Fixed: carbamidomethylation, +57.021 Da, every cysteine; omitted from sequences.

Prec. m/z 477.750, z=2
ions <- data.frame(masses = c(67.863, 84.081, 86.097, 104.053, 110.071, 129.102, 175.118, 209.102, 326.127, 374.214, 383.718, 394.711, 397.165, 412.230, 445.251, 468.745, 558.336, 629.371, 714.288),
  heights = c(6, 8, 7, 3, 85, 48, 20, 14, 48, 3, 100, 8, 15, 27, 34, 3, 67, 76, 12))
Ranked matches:
1. MGHALAAGAR (prob. 99%)
Bonds covered: 7 of 9; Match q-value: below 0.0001; Protein: Sugar ABC transporter ATPase (PP_1030, Q88P23); Species: Pseudomonas putida; Precursor neutral mass: 953.485 Da; Residues the ladder does not order: A7-A9
Matched peaks:
- imm(L/I), 86.097
- imm(M), 104.053
- imm(H), 110.071
- y1, 175.118
- internal HA, 209.102
- b3, 326.127
- y4, 374.214
- y8^2, 383.718
- b4, 397.165
- y9^2, 412.230
- y5, 445.251
- prec-H2O^2, 468.745
- y6, 558.336
- y7, 629.371

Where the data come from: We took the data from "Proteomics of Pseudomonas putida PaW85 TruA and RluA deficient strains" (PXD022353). Organism(s): Pseudomonas putida KT2440. Proteins were digested with trypsin. Acquired on LTQ Orbitrap XL.